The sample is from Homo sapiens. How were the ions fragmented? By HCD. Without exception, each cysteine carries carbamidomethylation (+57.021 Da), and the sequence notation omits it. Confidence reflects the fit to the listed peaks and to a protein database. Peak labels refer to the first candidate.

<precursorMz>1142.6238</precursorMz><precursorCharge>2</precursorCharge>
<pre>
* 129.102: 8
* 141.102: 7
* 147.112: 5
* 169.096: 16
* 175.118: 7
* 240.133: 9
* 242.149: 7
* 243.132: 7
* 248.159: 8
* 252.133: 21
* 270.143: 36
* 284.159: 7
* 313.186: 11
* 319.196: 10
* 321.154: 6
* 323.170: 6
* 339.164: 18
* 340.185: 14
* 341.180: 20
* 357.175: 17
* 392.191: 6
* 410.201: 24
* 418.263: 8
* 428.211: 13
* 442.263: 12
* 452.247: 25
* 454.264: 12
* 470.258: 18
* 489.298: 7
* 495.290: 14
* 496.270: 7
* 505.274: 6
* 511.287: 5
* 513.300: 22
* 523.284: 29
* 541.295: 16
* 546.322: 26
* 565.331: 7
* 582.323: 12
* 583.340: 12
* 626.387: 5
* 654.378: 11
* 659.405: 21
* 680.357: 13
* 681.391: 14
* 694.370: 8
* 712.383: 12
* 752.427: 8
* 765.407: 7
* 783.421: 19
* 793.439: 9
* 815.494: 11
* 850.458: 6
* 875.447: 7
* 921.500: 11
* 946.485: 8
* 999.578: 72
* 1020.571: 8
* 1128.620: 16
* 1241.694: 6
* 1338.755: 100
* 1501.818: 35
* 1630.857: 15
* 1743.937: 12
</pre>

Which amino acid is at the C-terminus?
Lysine (K).

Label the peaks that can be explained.
147.11 y1 +K, 248.16 y2 +T, 319.20 y3 +A, 418.26 y4 +V, 489.30 y5 +A, 546.32 y6 +G, 659.41 y7 +L, 815.49 y9 +GV, 999.58 y11 +PS, 1128.62 y12 +E, 1241.69 y13 +I, 1338.76 y14 +P, 1501.82 y15 +Y, 1630.86 y16 +E, 1743.94 y17 +L, 169.10 b2 +AP, 240.13 b3 +A, 341.18 b4 +T, 428.21 b5 +S, 541.30 b6 +I, 654.38 b7 +L, 783.42 b8 +E, 946.49 b9 +Y, 129.10 y1-H2O, 323.17 b4-H2O, 410.20 b5-H2O, 523.28 b6-H2O, 765.41 b8-H2O, 141.10 a2, 313.19 a4, 513.30 a6, 626.39 a7, 242.15 int. LGA, 243.13 int. LE, 252.13 int. PAT-H2O, 270.14 int. PAT, 340.19 int. PIE, 357.18 int. PATS, 454.26 int. PSGVL, 470.26 int. PATSI, 511.29 int. PSGVLG, 583.34 int. PATSIL

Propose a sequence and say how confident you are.
  APATSILEYPIEPSGVLGAVATK (prob. 0.99)

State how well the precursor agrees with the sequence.
The m/z should be 1142.6254 in theory, so the error is -1.4 ppm.

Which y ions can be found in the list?
y1, y2, y3, y4, y5, y6, y7, y9, y11, y12, y13, y14, y15, y16 and y17.

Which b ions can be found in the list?
b2, b3, b4, b5, b6, b7, b8 and b9.

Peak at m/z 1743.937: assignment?
It is y17 at m/z 1743.937: the last 17 residues (LEYPIEPSGVLGAVATK), charge 1+.